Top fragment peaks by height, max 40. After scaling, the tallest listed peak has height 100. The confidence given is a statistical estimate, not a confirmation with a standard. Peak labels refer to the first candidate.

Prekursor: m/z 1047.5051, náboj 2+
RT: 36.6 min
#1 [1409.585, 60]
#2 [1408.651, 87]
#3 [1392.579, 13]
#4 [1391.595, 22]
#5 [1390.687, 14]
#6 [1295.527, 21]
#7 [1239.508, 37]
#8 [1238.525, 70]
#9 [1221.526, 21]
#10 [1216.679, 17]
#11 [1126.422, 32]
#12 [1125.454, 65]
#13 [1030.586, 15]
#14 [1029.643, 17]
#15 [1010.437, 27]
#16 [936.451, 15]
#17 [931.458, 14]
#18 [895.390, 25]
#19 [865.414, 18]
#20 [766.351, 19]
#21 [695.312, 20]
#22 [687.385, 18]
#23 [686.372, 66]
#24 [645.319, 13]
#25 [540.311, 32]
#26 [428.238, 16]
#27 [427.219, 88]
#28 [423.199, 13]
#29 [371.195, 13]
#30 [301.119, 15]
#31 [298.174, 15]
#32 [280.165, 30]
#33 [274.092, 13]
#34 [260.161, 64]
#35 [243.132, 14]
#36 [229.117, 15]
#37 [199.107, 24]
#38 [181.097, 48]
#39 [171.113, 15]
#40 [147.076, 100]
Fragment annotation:
y1 147.076
y2 260.161
y6 686.372
b2 171.113
b9 865.414
b10 936.451
b14 1408.651
y2-NH3 243.132
y3-H2O 371.195
b14-NH3 1391.595
internal PTV-H2O 280.165
internal PTV 298.174
internal PPNN 423.199
internal DLPT 427.219
Proposed peptides:
* AVPPNNSNAAEDDLPTVELQ [strong, 90%]
PTMs: none
Formula: C88H140N24O35
Theoretical neutral mass: 2092.9913 Da
Mass error: +2.1 ppm
Cleavages seen: 6 of 19

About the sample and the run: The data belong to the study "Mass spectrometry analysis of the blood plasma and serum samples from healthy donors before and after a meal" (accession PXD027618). Species of origin: Homo sapiens. Serum mixed with guanidine hydrochloride; peptides separated from proteins by 10 kDa ultrafiltration; desalted on C18 SPE; nano-LC-MS/MS on Q Exactive HF, label-free. Conditions of this sample: material: blood serum; clinical group: healthy; extract: endogenous peptides (below 10 kDa ultrafiltrate, C18 desalted). No protease digestion was performed before the peptides were measured. Spectra from Q Exactive HF.